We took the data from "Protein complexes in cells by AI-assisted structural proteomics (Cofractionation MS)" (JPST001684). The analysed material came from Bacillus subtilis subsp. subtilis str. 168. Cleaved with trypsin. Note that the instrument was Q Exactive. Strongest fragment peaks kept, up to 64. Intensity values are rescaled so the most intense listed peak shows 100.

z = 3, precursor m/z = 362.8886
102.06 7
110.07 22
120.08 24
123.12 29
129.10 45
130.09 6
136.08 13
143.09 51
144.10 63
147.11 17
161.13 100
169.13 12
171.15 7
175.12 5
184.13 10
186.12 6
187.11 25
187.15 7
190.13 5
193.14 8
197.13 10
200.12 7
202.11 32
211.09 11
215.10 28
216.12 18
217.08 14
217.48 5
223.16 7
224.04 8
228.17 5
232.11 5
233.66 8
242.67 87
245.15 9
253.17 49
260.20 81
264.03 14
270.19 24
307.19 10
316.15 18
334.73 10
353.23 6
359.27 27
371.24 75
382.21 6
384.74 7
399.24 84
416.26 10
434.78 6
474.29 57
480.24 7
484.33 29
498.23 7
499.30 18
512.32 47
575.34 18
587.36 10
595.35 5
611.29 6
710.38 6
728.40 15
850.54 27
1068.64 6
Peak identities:
- 399.24: b3
- 371.24: a3
- 474.29: y4
- 129.10: y1-18
- 147.11: y1
- 307.19: b5^2+
- 102.06: imm. E
- 200.12: b3^2+
- 130.09: y1-17
- 382.21: b3-17
- 595.35: b5-18
Sequence: IERTIVLDK
Confidence: 35%
Runners-up: STPKAKDIVK (15%); IERITVLDK (10%); something unlisted (40%)
Neutral mass: 1085.644 Da